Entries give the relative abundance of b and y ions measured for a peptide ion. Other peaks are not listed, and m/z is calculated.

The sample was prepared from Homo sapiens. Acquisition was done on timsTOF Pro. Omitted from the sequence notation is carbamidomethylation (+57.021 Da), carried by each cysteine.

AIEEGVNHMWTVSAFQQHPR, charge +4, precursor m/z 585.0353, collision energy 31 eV
409.231	544	y3
537.289	301	y4
585.804	645	y10 2+
665.348	999	y5
763.359	285	b14 2+
812.416	333	y6
883.453	291	y7
970.485	322	y8
1069.554	666	y9
1356.681	555	y11

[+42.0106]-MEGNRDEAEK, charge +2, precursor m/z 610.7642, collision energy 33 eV
476.235	999	y4
591.262	467	y5
630.266	798	b5
745.293	669	b6
874.336	516	b7
918.428	717	y8
945.373	628	b8
1074.416	660	b9

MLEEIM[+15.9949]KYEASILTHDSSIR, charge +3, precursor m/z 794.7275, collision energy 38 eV
245.132	444	b2
357.680	808	y6 2+
374.174	549	b3
375.235	894	y3
408.204	518	y7 2+
462.267	419	y4
503.217	647	b4
521.288	999	y9 2+
564.804	684	y10 2+
577.294	808	y5
600.323	555	y11 2+
616.301	586	b5
671.307	635	b11 2+
714.353	561	y6
746.376	746	y13 2+
763.336	999	b6
810.423	413	y14 2+
815.401	851	y7
891.431	142	b7
903.444	487	b15 2+
928.485	611	y8
940.483	487	y16 2+
1004.474	481	b17 2+
1041.569	407	y9
1054.495	271	b8
1069.525	740	y18 2+
1104.532	530	b19 2+
1128.601	444	y10
1183.537	512	b9
1199.638	462	y11
1254.574	284	b10
1328.680	413	y12
1491.744	333	y13

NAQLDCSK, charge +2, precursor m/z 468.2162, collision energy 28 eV
234.145	500	y2
314.146	727	b3
394.175	735	y3
509.202	881	y4
622.286	999	y5
750.345	691	y6
821.382	580	y7

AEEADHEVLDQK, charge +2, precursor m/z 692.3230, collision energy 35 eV
390.198	999	y3
516.194	768	b5
602.351	730	y5
653.253	884	b6
731.393	768	y6
782.295	730	b7
868.452	106	y7
983.479	672	y8
994.448	913	b9
1109.475	538	b10
1183.559	577	y10
1237.533	394	b11

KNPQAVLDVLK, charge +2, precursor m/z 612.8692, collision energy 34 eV
243.145	436	b2
340.198	312	b3
359.265	324	y3
474.292	500	y4
539.294	428	b5
587.376	567	y5
638.362	196	b6
686.445	228	y6
751.446	248	b7
757.482	711	y7
866.473	396	b8
885.540	448	y8
965.541	308	b9
982.593	999	y9
1078.625	216	b10
1096.636	476	y10

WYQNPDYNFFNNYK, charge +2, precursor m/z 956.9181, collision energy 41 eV
350.150	428	b2
424.219	526	y3
478.208	236	b3
538.262	361	y4
592.251	999	b4
685.330	531	y5
689.304	254	b5
804.331	138	b6
832.399	450	y6
946.442	317	y7
1321.585	696	y10
1435.628	281	y11

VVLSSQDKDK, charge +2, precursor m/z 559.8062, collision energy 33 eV
262.140	395	y2
390.235	282	y3
505.262	271	y4
633.320	250	y5
720.352	264	y6
807.384	449	y7
920.468	999	y8

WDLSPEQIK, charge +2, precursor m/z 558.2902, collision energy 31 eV
302.114	536	b2
388.255	833	y3
415.198	536	b3
517.298	470	y4
614.351	579	y5
701.383	992	y6
728.325	608	b6
814.467	688	y7
929.494	485	y8
969.468	999	b8

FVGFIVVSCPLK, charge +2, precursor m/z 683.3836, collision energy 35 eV
304.166	948	b3
357.250	387	y3
517.280	999	y4
604.312	520	y5
703.381	846	y6
802.449	347	y7
915.533	826	y8
1062.602	897	y9
1119.623	255	y10
1219.654	204	b11

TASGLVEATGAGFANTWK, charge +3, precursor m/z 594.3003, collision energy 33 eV
317.146	400	b4
333.192	458	y2
412.208	368	y7 2+
430.230	389	b5
434.240	479	y3
529.298	999	b6
548.283	463	y4
619.320	825	y5
658.341	400	b7
729.378	226	b8
766.388	615	y6
823.410	957	y7
830.425	216	b9
887.447	405	b10
894.447	520	y8
951.468	952	y9
1052.516	342	y10
1123.553	279	y11
1252.596	394	y12
1351.664	379	y13

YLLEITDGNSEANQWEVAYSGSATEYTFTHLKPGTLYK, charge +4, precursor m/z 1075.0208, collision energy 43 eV
390.239	999	b3
519.281	700	b4
678.382	859	y6
703.396	850	y12 2+
733.413	738	b6
848.440	308	b7
849.448	850	y14 2+
1007.518	570	y18 2+
1051.034	728	y19 2+
1132.565	934	y20 2+
1217.618	887	y22 2+
1375.179	644	y24 2+
1405.784	252	y12

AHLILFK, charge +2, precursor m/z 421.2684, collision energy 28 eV
209.103	612	b2
294.181	999	y2
322.187	556	b3
407.265	514	y3
435.271	448	b4
520.349	322	y4
548.355	378	b5
633.433	318	y5
770.492	313	y6

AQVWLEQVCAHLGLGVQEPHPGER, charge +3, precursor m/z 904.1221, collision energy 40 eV
200.103	256	b2
299.171	437	b3
361.183	283	y3
458.236	418	y4
475.228	492	y8 2+
485.251	739	b4
524.762	177	y9 2+
553.273	581	y10 2+
595.295	520	y5
598.335	483	b5
638.326	543	y12 2+
692.347	409	y6
694.868	376	y13 2+
727.377	302	b6
763.397	335	y14 2+
798.916	511	y15 2+
821.390	302	y7
855.436	325	b7
878.931	418	y16 2+
881.459	42	b16 2+
928.465	414	y17 2+
949.449	604	y8
954.504	237	b8
992.495	646	y18 2+
1010.009	409	b18 2+
1048.517	167	y9
1057.016	720	y19 2+
1058.536	107	b19 2+
1105.538	274	y10
1113.558	335	y20 2+
1114.535	446	b9
1127.065	302	b20 2+
1206.598	999	y21 2+
1256.132	646	y22 2+
1268.624	506	b23 2+
1275.644	125	y12
1322.631	167	b11
1525.787	177	y14
1596.824	302	y15